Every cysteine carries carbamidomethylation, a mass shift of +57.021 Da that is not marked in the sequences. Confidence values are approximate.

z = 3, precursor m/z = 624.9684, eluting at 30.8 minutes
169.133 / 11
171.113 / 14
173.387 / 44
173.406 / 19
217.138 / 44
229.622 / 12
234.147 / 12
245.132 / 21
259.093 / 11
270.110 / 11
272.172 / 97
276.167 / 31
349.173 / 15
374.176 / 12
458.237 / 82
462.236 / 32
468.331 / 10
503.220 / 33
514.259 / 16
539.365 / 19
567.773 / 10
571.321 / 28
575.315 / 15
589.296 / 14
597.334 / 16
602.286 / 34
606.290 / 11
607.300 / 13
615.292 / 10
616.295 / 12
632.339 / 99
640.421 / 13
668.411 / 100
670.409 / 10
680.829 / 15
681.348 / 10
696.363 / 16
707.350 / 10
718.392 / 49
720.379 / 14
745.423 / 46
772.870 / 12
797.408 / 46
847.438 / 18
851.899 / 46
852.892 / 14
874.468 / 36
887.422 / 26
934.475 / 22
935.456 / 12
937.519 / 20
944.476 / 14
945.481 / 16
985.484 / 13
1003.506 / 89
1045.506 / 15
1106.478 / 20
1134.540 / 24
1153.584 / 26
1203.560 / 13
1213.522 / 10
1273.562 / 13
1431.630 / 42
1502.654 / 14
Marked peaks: 272.17: y2+; 597.33: y5+; 707.35: y12++; 772.87: y13++; 851.90: y15++; 887.42: y16++; 171.11: b2+
Candidate: VAGTMEFRGPDDPLDPR
How sure: good
PTMs: none | Chemical formula: C80H125N23O27S | Precursor error: -0.1 ppm | Explained intensity: 13% | Bond coverage: 6 of 16 | Source protein: D-amino acid dehydrogenase small subunit (dadA, A0A0D8FRL8) | Location: 307-323 | Observed mass: 1871.883 Da
Further peaks fit a co-eluting peptide: RVLVAEPGDSEFLPGER, 3+, precursor 624.33. Ions: 458.24: y4+; 468.33: b4+; 539.37: b5+; 571.32: y5+; 668.41: b6+; 718.39: y6+; 847.44: y7+; 937.52: b9+; 1153.58: b11+; 1203.56: y11+

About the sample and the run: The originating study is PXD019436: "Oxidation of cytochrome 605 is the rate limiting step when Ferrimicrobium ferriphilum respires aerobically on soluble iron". The sample analysed here came from Ferrimicrobium acidiphilum DSM 19497. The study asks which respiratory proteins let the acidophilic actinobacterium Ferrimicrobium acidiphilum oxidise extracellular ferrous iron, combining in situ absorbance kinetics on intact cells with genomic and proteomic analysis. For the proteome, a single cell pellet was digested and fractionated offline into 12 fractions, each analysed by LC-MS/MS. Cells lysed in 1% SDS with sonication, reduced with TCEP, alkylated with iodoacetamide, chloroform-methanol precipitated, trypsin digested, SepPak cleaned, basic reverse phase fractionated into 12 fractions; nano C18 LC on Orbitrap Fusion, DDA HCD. The sample: run type: fraction series; strain: DSM 19497; material: cells; fraction: basic reverse phase fraction 07. Digestion of the proteins employed trypsin. Fragmentation by HCD; spectra measured on Orbitrap Fusion.